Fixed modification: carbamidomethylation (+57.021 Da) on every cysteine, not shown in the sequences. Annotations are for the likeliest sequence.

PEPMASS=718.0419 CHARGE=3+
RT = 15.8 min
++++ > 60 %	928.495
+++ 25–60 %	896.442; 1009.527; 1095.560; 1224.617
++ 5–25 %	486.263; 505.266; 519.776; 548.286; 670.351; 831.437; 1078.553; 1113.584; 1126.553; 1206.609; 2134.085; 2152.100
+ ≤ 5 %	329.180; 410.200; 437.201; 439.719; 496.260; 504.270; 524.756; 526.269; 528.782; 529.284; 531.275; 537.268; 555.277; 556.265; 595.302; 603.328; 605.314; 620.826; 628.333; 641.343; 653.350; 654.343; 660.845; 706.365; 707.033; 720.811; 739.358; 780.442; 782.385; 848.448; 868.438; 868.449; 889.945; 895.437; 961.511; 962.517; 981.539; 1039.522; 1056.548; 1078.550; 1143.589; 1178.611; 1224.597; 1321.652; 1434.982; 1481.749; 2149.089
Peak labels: 504.270 [y4]; 603.328 [y5]; 831.437 [y7]; 928.495 [y8]; 1056.548 [y9]; 528.782 [y9²⁺]; 1143.589 [y10]; 961.511 [y17²⁺]; 641.343 [y17³⁺]; 486.263 [b4]; 670.351 [b6]; 896.442 [b8]; 1009.527 [b9]; 505.266 [b9²⁺]; 1224.617 [b11]; 1321.652 [b12]; 1039.522 [y9-NH3]; 519.776 [y9-H2O²⁺]; 1126.553 [y10-NH3]; 439.719 [b8-H2O²⁺]; 496.260 [b9-H2O²⁺]; 1078.553 [b10-H2O]; 1206.609 [b11-H2O]; 868.449 [a8]; 981.539 [a9]; 2152.100 [precursor]; 329.180 [int LSQ]; 555.277 [int PELSQ]; 653.350 [int PIDVEV]; 529.284 [y9²⁺ 13C]
Call: TEVRPSPELSQPIDVEVEK
How sure: 0.99
Modified residues: none; Error: -1.0 ppm; Cleavages seen: 10 of 18; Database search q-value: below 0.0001; Organism: Akkermansia muciniphila; Neutral mass: 2151.104 Da

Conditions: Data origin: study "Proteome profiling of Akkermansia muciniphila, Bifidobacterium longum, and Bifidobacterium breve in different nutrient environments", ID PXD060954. The sample is from Akkermansia muciniphila ATCC BAA-835. The proteins were cleaved with trypsin. The mass spectrometer used for acquisition was timsTOF Pro.